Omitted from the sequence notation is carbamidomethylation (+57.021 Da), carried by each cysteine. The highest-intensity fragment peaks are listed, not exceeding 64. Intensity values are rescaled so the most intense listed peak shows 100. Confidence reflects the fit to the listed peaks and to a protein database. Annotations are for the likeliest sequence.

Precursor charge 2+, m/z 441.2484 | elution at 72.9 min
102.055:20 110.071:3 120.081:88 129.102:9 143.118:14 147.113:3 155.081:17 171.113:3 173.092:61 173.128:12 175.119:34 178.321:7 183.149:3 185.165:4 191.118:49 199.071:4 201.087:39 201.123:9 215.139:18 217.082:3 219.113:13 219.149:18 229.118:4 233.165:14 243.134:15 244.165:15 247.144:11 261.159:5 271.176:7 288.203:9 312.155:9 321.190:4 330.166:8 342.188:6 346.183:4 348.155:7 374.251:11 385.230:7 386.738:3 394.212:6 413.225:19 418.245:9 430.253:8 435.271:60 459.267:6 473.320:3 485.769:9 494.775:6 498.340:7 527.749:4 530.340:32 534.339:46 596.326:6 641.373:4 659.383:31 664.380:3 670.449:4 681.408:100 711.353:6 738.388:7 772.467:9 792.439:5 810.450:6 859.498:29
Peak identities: y(5) 681.408 | F immonium 120.081 | a(2) 173.092 | y(3) 435.271 | y(4) 534.339 | b(2) 201.087 | y(1) 175.119 | E immonium 102.055 | int. FV-CO 219.149 | int. FI-CO 233.165 | int. FV 247.144 | y(3)-NH3 418.245 | y(2) 288.203 | y(2)-NH3 271.176 | b(3) 348.155 | int. FVF 394.212 | y(6) 810.450 | y(6)-H2O 792.439 | int. FI 261.159 | y(5)-NH3 664.380
First choice: AEFVFIR
Certainty: very high
PTMs: none
Molecular formula: C43H64N10O10
Monoisotopic mass: 880.4807 Da
Bond coverage: 6 of 6
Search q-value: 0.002
Observed mass: 880.482 Da
Specificity: one end was not made by the enzyme
Order not fixed by the main ion series: none

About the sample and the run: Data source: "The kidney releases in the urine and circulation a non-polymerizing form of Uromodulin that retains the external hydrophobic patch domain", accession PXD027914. Conditions of this sample: organism: Homo sapiens; method: Orbitrap Fusion Lumos, trypsin digest, EThcD. Digestion was done with trypsin. Which fragmentation method? HCD.